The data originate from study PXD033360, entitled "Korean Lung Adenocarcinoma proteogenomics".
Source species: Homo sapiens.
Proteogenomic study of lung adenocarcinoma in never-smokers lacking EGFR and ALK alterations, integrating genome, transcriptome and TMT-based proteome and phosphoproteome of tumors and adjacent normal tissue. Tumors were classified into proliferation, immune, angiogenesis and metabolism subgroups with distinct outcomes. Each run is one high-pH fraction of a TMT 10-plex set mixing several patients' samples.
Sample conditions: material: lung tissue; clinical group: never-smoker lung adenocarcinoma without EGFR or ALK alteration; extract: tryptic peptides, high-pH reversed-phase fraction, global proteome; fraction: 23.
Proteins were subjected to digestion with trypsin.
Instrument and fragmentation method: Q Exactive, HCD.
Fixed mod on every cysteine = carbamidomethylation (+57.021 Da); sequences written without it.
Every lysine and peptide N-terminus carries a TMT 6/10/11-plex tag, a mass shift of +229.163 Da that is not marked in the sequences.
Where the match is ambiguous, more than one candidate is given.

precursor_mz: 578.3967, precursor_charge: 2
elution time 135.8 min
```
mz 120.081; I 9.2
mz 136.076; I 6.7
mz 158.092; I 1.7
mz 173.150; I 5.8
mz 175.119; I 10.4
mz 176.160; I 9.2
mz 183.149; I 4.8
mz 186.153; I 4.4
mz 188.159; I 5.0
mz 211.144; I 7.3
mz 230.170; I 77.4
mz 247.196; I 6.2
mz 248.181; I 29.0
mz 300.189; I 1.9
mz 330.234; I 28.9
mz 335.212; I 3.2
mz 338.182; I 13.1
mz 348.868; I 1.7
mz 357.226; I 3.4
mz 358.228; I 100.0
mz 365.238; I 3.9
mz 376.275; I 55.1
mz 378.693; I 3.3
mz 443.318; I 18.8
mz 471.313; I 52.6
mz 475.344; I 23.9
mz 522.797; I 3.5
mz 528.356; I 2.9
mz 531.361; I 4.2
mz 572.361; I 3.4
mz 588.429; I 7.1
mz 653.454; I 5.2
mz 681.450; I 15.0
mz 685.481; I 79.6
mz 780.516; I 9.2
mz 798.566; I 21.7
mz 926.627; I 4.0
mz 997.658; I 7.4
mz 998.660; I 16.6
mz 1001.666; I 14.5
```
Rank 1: AGLPIVK 0.50; alternatively AGLPVIK 0.25
The peaks leave doubt about the order of one residue pair.
Peaks accounted for, assuming the first:
b2 358.228
y4 685.481
whole tag 230.170
y1 376.275
b3 471.313
a2 330.234
y2 475.344
y5 798.566
a3 443.318
b5 681.450
b6 780.516
int(LP) 211.144
y3 588.429
a5 653.454
int(LP-CO) 183.149